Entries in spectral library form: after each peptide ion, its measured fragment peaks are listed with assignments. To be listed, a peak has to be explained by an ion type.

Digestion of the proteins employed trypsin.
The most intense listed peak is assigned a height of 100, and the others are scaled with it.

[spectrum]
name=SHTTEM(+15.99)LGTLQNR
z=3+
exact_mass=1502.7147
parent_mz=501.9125
Product m/z	rel_int	Ion
158.093	19	y(1)-NH3
159.076	12	int. GT
175.119	82	y(1)
225.098	91	b(2)
272.134	14	y(2)-NH3
277.086	14	int. EM(+15.99)
289.161	24	y(2)
326.146	20	b(3)
335.684	16	y(6)-H2O^2
352.141	12	b(6)^2
400.193	14	y(3)-NH3
409.182	15	b(4)-H2O
417.220	71	y(3)
530.306	53	y(4)
538.226	32	b(5)-H2O
556.236	51	b(5)
631.353	73	y(5)
670.363	68	y(6)-H2O
685.260	18	b(6)-H2O
688.374	100	y(6)
703.268	47	b(6)
783.445	31	y(7)-H2O
801.459	16	y(7)
Conf.: 99%

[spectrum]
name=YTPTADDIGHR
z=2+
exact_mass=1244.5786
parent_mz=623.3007
Product m/z	rel_int	Ion
136.076	73	imm(Y)
158.093	14	y(1)-NH3
175.119	100	y(1)
237.123	38	a(2)
265.118	11	b(2)
369.199	13	y(3)
482.286	40	y(4)
491.241	38	y(9)^2
597.311	24	y(5)
712.337	21	y(6)
783.374	50	y(7)
884.422	53	y(8)
981.473	51	y(9)
Conf.: 90%